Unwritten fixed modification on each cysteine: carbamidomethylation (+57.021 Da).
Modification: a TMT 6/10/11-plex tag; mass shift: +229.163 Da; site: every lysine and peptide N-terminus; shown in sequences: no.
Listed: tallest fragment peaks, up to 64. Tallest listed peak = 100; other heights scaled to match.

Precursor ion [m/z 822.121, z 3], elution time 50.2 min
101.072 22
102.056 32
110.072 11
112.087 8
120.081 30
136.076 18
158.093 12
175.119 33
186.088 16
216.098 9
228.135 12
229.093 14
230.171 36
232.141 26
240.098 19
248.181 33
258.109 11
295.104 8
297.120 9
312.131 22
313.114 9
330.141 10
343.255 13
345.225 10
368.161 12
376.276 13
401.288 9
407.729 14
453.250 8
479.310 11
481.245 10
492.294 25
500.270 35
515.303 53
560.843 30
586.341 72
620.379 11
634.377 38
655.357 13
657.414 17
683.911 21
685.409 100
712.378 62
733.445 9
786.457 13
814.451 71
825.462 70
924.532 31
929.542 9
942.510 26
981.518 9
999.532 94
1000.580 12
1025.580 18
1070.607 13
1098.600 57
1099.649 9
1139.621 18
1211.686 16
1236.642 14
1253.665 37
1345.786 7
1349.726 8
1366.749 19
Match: LGDAVEQGVINNTVLGYFIGR [0.99]
Elemental formula: C108[13C]4H179N28[15N]O33; Calculated monoisotopic mass: 2463.3325 Da; Share of listed intensity explained: 80%; Cleavages seen: 19 of 20; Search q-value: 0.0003; Protein: Glycine--tRNA ligase (GARS1, P41250); Measured neutral mass: 2463.341 Da
Marked peaks: y1 175.119; y2 232.141; y3 345.225; y4 492.294; y5 655.357; y6 712.378; y7 825.462; y8 924.532; y9 1025.580; y10 1139.621; y11 1253.665; y12 1366.749; b1 343.255; b3 515.303; b4 586.341; b5 685.409; b6 814.451; b7 942.510; b8 999.532; b9 1098.600; b10 1211.686; y1-NH3 158.093; y11-NH3 1236.642; y12-NH3 1349.726; b8-H2O 981.518; a5 657.414; a6 786.457; a9 1070.607; internal-QG 186.088; internal-NT 216.098; internal-IN 228.135; internal-NN 229.093; internal-EQ-H2O 240.098; internal-EQ 258.109; internal-NNT-H2O 312.131; internal-NNT 330.141; internal-GYF 368.161; internal-LGYF 481.245; imm(Q) 101.072; imm(E) 102.056; imm(R-NH3) 112.087; imm(F) 120.081; imm(Y) 136.076; tag ion 230.171

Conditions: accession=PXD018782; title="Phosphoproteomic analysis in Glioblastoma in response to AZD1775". The sample originates from Homo sapiens. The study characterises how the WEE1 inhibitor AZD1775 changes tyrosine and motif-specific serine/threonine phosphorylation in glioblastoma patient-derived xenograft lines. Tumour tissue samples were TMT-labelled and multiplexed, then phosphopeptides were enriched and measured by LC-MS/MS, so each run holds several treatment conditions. The proteins underwent trypsin digestion. The peptide ions were fragmented by HCD.